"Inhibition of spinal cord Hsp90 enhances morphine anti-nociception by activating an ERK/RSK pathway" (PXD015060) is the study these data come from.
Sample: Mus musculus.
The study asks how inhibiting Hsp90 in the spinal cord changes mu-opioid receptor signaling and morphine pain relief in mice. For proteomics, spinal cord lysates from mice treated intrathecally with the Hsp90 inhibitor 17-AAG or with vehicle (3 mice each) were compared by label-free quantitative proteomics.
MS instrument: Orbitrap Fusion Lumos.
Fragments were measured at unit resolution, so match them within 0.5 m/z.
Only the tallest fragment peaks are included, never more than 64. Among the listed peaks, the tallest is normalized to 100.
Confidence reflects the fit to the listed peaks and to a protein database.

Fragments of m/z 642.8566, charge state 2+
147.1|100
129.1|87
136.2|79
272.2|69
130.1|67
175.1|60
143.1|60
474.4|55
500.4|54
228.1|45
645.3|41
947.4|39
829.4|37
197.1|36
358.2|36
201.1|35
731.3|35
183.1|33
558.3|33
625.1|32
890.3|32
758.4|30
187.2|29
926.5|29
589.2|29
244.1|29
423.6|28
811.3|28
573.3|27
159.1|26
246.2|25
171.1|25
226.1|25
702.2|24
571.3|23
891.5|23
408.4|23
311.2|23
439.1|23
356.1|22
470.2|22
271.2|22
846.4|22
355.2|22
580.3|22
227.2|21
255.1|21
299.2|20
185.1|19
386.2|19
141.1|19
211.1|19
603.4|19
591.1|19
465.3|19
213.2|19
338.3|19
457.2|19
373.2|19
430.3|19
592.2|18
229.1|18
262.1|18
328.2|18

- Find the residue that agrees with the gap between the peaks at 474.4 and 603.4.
  The peaks are 129.0 apart, matching glutamate (E) with residue mass 129.0.

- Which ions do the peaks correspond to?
  147.1 y1 +K | 246.2 y2 +V | 474.4 y4 +DL | 603.4 y5 +E | 731.3 y6 +K | 846.4 y7 +D | 947.4 y8 +T | 338.3 b3 +[Ammonia-loss]-QII | 439.1 b4 +T | 811.3 b7 +DKE | 926.5 b8 +D | 129.1 y1-H2O | 228.1 y2-H2O | 457.2 y4-NH3 | 197.1 a2

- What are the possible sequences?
  1. [Ammonia-loss]-QIITDKEDLVK, 0.99

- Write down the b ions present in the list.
  b3, b4, b7 and b8.

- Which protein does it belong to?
  Vacuolar protein sorting-associated protein 37A (Vps37a, Q8CHS8), residues 264 to 274.

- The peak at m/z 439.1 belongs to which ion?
  m/z 439.1 represents b4, namely the first 4 residues (QIIT), charge 1+.